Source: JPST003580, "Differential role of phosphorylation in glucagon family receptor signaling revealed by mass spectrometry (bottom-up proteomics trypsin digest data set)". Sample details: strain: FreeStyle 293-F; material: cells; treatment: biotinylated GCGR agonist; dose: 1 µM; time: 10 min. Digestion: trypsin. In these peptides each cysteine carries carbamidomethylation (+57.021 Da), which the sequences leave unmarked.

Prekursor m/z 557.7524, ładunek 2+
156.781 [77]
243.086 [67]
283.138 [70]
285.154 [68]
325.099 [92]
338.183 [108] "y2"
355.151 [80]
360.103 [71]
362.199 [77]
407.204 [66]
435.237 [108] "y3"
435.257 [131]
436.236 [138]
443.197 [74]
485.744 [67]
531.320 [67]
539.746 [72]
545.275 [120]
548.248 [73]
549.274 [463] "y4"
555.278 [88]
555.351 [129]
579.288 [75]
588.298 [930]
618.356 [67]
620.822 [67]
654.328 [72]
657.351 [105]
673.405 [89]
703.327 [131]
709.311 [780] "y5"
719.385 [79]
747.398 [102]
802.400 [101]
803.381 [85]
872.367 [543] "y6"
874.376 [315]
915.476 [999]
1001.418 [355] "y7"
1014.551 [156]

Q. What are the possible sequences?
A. LEYCNPYR
Reliability: 0.99

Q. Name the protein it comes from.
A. Ferrochelatase, mitochondrial (FECH, P22830), residues 291 to 298.